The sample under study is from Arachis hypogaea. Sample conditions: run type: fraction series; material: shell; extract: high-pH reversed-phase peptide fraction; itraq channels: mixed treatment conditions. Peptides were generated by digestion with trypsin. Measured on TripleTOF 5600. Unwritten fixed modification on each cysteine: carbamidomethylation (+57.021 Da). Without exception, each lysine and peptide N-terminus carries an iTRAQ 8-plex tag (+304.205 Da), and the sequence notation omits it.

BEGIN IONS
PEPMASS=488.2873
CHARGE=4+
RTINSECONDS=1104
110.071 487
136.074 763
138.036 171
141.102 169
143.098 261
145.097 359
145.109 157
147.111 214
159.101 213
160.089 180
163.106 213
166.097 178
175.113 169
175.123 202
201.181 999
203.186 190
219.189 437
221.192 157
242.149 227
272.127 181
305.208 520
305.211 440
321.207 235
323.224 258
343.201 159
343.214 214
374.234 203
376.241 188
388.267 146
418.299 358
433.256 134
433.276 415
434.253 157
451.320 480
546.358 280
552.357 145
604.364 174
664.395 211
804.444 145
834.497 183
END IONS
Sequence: LAGSGNIQAAVALHPAR 90%
Theoretical neutral mass: 1949.1113 Da; Mass error: +4.5 ppm; Explained intensity: 19%; Backbone bonds with an ion: 7 of 16; Observed mass: 1949.120 Da; Order taken from the database: A2-G3, S4-N6, I7-A9, A10-V11, A12-H14, P15-A16
Annotated peaks: 175.123 = y1; 343.214 = y3; 664.395 = y6; 834.497 = y8; 418.299 = b1; 546.358 = b3; 804.444 = b6; 110.071 = Imm-H